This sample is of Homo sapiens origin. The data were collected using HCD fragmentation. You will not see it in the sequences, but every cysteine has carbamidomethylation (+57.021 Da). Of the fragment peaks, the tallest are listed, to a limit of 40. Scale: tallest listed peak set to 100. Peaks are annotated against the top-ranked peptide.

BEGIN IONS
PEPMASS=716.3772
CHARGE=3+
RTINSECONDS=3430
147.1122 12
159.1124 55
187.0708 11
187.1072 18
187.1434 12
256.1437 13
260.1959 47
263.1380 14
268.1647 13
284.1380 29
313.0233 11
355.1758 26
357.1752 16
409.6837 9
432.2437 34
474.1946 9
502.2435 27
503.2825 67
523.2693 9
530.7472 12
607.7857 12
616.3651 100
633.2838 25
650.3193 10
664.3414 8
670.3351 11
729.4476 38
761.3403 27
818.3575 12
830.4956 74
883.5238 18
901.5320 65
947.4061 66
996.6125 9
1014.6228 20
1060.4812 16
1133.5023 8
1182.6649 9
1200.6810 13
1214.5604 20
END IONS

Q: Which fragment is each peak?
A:
m/z 147.1122: y1
m/z 260.1959: y2
m/z 432.2437: y4
m/z 503.2825: y5
m/z 616.3651: y6
m/z 729.4476: y7
m/z 830.4956: y8
m/z 901.5320: y9
m/z 1014.6228: y10
m/z 1200.6810: y12
m/z 187.1072: b2
m/z 1133.5023: b10
m/z 883.5238: y9-H2O
m/z 996.6125: y10-H2O
m/z 1182.6649: y12-H2O
m/z 523.2693: b5-H2O
m/z 670.3351: b6-H2O
m/z 159.1124: a2
m/z 187.0708: internal GE
m/z 256.1437: internal PW-CO
m/z 284.1380: internal PW
m/z 355.1758: internal PWA
m/z 357.1752: internal LAGD
m/z 502.2435: internal PWAF
m/z 633.2838: internal PWAFM
m/z 761.3403: internal PWAFMQ

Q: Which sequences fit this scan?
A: SVPWAFMQGEIATILAGDIK (prob. 0.99)

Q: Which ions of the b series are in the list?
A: b2 and b10.

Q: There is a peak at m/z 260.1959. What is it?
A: Assignment for m/z 260.1959: y2, i.e. the last 2 residues (IK), charge 1+.

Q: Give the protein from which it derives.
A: Interferon regulatory factor 2-binding protein 1 (IRF2BP1, Q8IU81), residues 558 to 577.

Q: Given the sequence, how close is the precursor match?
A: With a calculated m/z of 716.3784, the error comes to -1.6 ppm.